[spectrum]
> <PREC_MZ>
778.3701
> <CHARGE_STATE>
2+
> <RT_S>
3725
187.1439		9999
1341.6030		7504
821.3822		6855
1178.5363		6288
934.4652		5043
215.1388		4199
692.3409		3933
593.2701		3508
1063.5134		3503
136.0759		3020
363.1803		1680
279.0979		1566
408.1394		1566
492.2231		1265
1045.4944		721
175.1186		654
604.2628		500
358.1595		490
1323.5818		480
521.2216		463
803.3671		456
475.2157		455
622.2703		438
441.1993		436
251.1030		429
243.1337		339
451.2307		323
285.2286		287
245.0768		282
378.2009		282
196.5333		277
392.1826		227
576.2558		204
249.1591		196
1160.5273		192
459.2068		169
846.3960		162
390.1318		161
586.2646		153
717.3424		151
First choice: TLYDELEVTEGMR - 0.99
PTMs: none | Chemical formula: C66H106N16O25S | Calculated monoisotopic mass: 1554.7236 Da | Precursor error: +1.3 ppm | Source protein: Heat shock protein 60 (SMACR_02337, A0A8S8ZTK5) | Position in protein: 205-217 | Taxon: Sordaria macrospora
Fragment ions: [(136.0759, "Y immonium"), (175.1186, "y(1)"), (187.1439, "a(2)"), (215.1388, "b(2)"), (243.1337, "int. EL"), (245.0768, "int. DE"), (251.1030, "int. YD-28"), (279.0979, "int. YD"), (358.1595, "int. DEL"), (363.1803, "y(3)"), (378.2009, "b(3)"), (390.1318, "int. YDE-18"), (392.1826, "int. LYD"), (408.1394, "int. YDE"), (459.2068, "int. EVTE"), (475.2157, "b(4)-18"), (492.2231, "y(4)"), (521.2216, "int. LYDE"), (593.2701, "y(5)"), (604.2628, "b(5)-18"), (622.2703, "b(5)"), (692.3409, "y(6)"), (717.3424, "b(6)-18"), (803.3671, "y(7)-18"), (821.3822, "y(7)"), (934.4652, "y(8)"), (1045.4944, "y(9)-18"), (1063.5134, "y(9)"), (1160.5273, "y(10)-18"), (1178.5363, "y(10)"), (1323.5818, "y(11)-18"), (1341.6030, "y(11)")]

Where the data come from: The material is from Sordaria macrospora. Sample details: strain: R19027 (wild type); genotype: wild type; genome: PRJNA391581; material: mycelium; time: 7 days; medium: BMM liquid medium; method: trypsin digestion, pH 8. Proteins were digested with trypsin.